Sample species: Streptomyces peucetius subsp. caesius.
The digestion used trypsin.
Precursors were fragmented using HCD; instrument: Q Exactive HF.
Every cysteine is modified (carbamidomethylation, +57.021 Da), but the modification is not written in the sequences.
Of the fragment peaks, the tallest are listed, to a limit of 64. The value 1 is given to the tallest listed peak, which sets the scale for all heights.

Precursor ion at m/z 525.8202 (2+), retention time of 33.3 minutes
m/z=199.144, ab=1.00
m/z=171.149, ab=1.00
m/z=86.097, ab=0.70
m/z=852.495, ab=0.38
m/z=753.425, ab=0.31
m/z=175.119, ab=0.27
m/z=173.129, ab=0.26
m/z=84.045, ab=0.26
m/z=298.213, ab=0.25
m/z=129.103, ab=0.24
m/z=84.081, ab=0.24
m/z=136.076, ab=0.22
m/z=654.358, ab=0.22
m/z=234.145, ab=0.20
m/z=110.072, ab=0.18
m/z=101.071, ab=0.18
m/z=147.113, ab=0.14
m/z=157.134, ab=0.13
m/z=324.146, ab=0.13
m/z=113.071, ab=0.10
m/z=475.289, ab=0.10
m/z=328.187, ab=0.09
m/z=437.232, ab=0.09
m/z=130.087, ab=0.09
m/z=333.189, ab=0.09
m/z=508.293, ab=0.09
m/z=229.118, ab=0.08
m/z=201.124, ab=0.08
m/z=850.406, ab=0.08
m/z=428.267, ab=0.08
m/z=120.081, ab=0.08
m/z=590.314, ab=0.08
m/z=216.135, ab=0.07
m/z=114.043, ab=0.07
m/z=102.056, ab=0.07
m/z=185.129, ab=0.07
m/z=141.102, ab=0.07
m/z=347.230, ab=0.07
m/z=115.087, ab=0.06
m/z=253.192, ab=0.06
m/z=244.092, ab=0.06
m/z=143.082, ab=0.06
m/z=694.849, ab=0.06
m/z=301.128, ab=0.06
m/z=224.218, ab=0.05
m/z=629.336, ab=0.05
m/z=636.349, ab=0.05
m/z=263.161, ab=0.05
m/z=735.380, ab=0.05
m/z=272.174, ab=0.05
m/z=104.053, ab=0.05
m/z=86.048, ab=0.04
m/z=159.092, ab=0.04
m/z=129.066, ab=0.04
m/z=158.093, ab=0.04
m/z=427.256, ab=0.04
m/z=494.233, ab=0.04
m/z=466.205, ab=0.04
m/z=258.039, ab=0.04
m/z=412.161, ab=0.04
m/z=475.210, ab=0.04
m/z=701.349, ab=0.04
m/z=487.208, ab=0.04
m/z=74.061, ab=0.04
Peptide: VVVVEPGPVR
Est. probability: 99%
Chemical formula: C48H83N13O13
Precursor error: +2.4 ppm
Intensity explained: 48%
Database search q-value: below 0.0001
Precursor neutral mass: 1049.626 Da
Residues the ladder does not order: G7-V9
What each peak is: 84.045 imm. E-H2O, 102.056 imm. E, 158.093 y1-NH3, 171.149 a2, 175.119 y1, 199.144 b2, 201.124 internal-VE-CO, 229.118 internal-VE, 263.161 y5 2+, 298.213 b3, 328.187 internal-VVE, 427.256 internal-VVVE, 428.267 y4, 508.293 y5-NH3, 636.349 y6-H2O, 654.358 y6, 753.425 y7, 852.495 y8